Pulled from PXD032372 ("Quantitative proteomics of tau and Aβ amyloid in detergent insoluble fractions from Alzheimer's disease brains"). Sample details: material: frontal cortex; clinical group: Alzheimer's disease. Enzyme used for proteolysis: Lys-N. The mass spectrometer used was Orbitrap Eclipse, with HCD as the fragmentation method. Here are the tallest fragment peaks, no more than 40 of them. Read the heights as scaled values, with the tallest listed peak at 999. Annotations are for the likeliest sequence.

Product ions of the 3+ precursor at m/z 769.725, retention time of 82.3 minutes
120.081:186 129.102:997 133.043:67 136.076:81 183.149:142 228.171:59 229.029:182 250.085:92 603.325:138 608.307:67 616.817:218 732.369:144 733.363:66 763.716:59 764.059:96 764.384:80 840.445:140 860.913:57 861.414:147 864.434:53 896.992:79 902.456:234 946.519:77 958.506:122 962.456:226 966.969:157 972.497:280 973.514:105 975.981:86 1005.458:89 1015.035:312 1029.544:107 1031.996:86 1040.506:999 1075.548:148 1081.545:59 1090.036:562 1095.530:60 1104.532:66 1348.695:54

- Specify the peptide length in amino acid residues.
  18 residues in total.

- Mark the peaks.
  y4 (603.325), y5 +E (732.369), y6 +E (861.414), y7 +T (962.456), y8 +L (1075.548), y14^2 (902.456), y15^2 +E (966.969), y16^2 +F (1040.506), y17^2 +V (1090.036), b2 +KV (228.171), b10^2 (616.817), y16-17^2 (1031.996), b10-17^2 (608.307), precursor-18^3 (763.716), precursor-17^3 (764.059), imm F (120.081)

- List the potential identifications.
    KVFEIRNTEDLTEEWLRE 99%

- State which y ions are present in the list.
  y4, y5, y6, y7, y8, y14, y15, y16 and y17.